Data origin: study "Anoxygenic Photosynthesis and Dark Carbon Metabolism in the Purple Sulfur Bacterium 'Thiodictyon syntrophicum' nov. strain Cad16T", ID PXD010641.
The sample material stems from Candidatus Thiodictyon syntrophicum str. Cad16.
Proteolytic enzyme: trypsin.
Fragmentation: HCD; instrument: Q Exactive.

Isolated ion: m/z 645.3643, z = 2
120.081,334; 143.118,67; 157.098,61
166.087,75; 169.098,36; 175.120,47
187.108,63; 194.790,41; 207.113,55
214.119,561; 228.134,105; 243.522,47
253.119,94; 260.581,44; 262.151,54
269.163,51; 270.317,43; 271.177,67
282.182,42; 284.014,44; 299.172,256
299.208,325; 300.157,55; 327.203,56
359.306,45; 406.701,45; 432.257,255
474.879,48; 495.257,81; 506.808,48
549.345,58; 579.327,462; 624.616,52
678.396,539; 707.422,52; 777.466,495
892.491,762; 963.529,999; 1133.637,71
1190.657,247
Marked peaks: imm(F) = 120.081, b2 = 157.098, y1 = 175.120, b3 = 214.119, int(GGL) = 228.134, y2 = 262.151, int(GGLA) = 299.172, a4 = 299.208, int(LAD) = 300.157, b4 = 327.203, y4 = 432.257, b6-H2O = 495.257, y5 = 579.327, y6 = 678.396, y7 = 777.466, y8 = 892.491, y9 = 963.529, y11 = 1133.637, y12 = 1190.657
Rank 1: VGGLADVVFGISR, probability 0.99
Molecular formula: C58H96N16O17; Mass error: +0.1 ppm; Explained intensity: 84%; From protein: Glycogen synthase (glgA, A0A2K8U7K7); Position in protein: 237-249; Taxon: Candidatus Thiodictyon; Measured neutral mass: 1288.714 Da